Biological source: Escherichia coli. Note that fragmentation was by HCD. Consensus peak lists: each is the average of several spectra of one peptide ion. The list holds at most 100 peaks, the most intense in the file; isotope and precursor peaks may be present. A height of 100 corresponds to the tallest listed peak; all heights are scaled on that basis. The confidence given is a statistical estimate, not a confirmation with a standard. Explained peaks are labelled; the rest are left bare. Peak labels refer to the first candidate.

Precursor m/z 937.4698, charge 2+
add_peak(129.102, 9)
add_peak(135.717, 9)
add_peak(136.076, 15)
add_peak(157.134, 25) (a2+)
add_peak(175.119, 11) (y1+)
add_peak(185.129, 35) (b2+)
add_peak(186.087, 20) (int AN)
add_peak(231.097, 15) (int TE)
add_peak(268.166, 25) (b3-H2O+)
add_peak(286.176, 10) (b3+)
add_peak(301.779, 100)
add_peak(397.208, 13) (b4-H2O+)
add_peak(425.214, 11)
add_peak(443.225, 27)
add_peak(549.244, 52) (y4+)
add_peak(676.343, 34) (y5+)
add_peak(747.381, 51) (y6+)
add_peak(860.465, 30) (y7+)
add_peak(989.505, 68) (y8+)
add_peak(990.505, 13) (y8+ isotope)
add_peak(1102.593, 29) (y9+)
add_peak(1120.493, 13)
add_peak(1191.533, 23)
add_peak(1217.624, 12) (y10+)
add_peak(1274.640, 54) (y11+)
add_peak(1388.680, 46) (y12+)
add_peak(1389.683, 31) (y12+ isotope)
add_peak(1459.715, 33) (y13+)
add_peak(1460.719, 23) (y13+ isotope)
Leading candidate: ALTEANGDIELAI(+14.02)ENMR - 99%
Formula: C78H132N22O29S | Intensity explained: 75% | Source protein: Elongation factor Ts (tsf, P0A6P1) | Location: 26-42 | Organism: Escherichia coli